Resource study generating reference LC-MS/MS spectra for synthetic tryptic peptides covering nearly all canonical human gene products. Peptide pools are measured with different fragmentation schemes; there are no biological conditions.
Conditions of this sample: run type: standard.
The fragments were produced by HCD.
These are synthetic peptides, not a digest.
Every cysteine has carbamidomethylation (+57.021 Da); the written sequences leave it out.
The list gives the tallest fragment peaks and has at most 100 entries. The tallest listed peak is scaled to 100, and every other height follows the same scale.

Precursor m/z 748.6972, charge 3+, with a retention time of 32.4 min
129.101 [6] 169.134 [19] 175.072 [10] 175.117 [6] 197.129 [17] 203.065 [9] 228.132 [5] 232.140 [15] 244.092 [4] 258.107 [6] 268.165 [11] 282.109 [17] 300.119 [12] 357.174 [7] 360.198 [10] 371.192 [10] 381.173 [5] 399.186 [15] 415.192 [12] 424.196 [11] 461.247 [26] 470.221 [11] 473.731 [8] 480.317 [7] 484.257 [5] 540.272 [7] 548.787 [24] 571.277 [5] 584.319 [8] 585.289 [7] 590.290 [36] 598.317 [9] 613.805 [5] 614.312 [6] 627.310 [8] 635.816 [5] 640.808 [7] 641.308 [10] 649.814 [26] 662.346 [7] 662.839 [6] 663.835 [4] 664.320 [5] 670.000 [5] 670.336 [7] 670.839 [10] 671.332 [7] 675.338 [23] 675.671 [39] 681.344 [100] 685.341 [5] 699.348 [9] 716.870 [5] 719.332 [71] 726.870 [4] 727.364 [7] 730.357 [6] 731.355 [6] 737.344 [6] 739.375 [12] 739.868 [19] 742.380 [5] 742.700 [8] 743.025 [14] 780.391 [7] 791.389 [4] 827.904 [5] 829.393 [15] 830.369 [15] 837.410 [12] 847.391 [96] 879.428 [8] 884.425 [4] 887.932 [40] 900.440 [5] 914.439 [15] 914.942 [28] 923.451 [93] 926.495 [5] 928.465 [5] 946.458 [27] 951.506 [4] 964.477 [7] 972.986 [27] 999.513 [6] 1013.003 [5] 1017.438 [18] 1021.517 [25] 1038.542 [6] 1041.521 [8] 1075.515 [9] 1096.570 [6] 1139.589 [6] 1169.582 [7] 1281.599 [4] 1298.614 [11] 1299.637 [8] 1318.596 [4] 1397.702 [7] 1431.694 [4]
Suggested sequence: DSPVATNKLDQEVQEETQGR, firm
Modified residues: none
Chemical formula: C91H150N28O38
Theoretical neutral mass: 2243.0666 Da
Error: +1.4 ppm
Explained intensity: 75%
Observed mass: 2243.070 Da
Labelled peaks:
175.12: y1
232.14: y2
360.20: y3
461.25: y4
590.29: y5
719.33: y6
847.39: y7
424.20: y7 2+
946.46: y8
473.73: y8 2+
1075.52: y9
1318.60: y11
1431.69: y12
780.39: y13 2+
837.41: y14 2+
887.93: y15 2+
923.45: y16 2+
972.99: y17 2+
1021.52: y18 2+
681.34: y18 3+
203.07: b2
300.12: b3
399.19: b4
470.22: b5
571.28: b6
926.50: b9
1041.52: b10
1169.58: b11
585.29: b11 2+
1298.61: b12
649.81: b12 2+
1397.70: b13
699.35: b13 2+
827.90: b15 2+
829.39: y7-H2O
830.37: y7-NH3
415.19: y7-H2O 2+
928.47: y8-H2O
879.43: y15-NH3 2+
914.44: y16-H2O 2+
914.94: y16-NH3 2+
964.48: y17-NH3 2+
1013.00: y18-NH3 2+
282.11: b3-H2O
381.17: b4-H2O
1281.60: b12-NH3
640.81: b12-H2O 2+
641.31: b12-NH3 2+
175.07: a2
371.19: a4
742.70: precursor-H2O 3+
743.03: precursor-NH3 3+
169.13: internal PV-CO
197.13: internal PV
228.13: internal VQ
244.09: internal DQ
258.11: internal QE
268.17: internal PVA
357.17: internal LDQ